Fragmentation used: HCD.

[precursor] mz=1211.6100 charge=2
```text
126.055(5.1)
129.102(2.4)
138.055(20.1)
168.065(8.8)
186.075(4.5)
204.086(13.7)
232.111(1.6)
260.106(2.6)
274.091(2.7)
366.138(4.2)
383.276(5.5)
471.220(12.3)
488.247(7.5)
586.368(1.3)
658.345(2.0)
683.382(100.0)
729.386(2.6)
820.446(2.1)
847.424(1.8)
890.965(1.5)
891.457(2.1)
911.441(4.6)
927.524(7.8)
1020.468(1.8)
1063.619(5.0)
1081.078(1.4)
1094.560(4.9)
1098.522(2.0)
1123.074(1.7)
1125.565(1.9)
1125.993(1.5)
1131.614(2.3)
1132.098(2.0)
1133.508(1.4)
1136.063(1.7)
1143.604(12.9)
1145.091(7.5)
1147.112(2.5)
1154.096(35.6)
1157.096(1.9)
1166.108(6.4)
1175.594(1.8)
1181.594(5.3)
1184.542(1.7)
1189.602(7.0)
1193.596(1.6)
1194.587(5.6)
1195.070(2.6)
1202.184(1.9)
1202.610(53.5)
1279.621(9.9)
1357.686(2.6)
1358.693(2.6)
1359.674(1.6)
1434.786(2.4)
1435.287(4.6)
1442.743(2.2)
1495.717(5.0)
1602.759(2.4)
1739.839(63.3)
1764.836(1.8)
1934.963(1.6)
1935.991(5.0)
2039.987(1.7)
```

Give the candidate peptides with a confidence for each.
ILRGQDHC(cam)GIESEVVAGIPRTD (secure, 99%)

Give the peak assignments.
b3 383.276 | y4-NH3 471.220 | y4 488.247 | y6 658.345 | b6 683.382 | y7 729.386 | b7 820.446 | b15²⁺ 847.424 | b17²⁺ 911.441 | y9 927.524 | y19²⁺ 1020.468 | b20²⁺ 1094.560 | y20²⁺ 1098.522 | y11 1143.604 | b21²⁺ 1145.091 | prec-H2O²⁺ 1202.610 | b11 1279.621 | y14 1442.743 | b13 1495.717 | y15 1602.759 | y16 1739.839 | b16 1764.836 | b18 1934.963

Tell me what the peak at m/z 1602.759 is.
The peak at m/z 1602.759 belongs to y15, i.e. the last 15 residues (CGIESEVVAGIPRTD), charge 1+.

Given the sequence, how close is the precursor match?
The mass error is -0.7 ppm, as the calculated m/z is 1211.6108.

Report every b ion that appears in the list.
b3, b6, b7, b11, b13, b15, b16, b17, b18, b20 and b21.

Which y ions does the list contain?
y4, y6, y7, y9, y11, y14, y15, y16, y19 and y20.